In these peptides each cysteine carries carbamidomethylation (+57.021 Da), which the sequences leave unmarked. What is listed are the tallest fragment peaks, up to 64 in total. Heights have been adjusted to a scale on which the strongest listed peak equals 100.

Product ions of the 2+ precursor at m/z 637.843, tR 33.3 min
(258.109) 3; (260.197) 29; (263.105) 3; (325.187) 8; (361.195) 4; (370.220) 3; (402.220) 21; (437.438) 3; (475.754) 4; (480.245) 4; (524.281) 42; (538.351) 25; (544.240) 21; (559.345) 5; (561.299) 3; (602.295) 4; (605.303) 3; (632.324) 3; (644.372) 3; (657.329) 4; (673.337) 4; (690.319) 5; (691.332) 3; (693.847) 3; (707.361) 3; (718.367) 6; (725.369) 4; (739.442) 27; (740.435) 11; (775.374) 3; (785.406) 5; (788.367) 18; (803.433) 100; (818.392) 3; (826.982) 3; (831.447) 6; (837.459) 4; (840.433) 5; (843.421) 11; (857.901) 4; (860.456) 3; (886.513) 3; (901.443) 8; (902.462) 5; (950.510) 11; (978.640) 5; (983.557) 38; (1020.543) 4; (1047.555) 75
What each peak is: 260.20 = y2, 559.35 = y5, 803.43 = y7, 402.22 = y7^2+, 950.51 = y8, 475.75 = y8^2+, 1047.56 = y9, 524.28 = y9^2+, 325.19 = b3, 370.22 = y7-64^2+, 983.56 = y9-64, 544.24 = int(PM(ox)LAD), 657.33 = int(PM(ox)LADI), 673.34 = int(PFPM(ox)LA)
Best hit: NLPFPM(ox)LADIK
Assignment confidence: tentative, 50%
Other candidates: NLPFPM(ox)LADLK [tentative, 50%]
The I/L forms fit the peaks equally well.
Precursor neutral mass: 1273.671 Da

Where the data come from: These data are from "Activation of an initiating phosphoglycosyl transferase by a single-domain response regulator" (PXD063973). Sample origin: Myxococcus xanthus DK 1622. Sample conditions: strain: DK1622 background; material: cells. enzyme=trypsin. MS instrument: Orbitrap Exploris 480 | fragmentation: HCD.